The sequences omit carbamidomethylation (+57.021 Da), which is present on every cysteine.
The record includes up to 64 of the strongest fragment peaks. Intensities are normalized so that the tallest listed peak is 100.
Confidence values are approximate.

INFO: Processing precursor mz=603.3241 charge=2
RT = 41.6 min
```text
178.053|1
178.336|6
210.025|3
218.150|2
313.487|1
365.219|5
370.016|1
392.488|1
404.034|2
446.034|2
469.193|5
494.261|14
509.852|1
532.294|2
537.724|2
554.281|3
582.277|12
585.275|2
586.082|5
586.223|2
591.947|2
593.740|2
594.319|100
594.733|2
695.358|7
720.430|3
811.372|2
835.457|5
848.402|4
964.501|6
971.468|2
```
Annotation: 218.15 (y2+), 365.22 (y3+), 469.19 (b4-NH3+), 494.26 (y4+), 582.28 (b5-NH3+), 594.32 (precursor-H2O++), 695.36 (b6-NH3+), 720.43 (y6+), 835.46 (y7+), 964.50 (y8+), 971.47 (b8-NH3+)
Sequence: QIEDLLEFAK
Confidence: 0.99
Mods: none; Formula: C55H88N12O18; Cleavages seen: 6 of 9; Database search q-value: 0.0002; Neutral mass: 1204.634 Da; Order not fixed by the main ion series: Q1-I2, A9-K10

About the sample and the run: Sample: Staphylococcus aureus. The protease used was trypsin. MS/MS on LTQ Orbitrap, fragmentation by CID.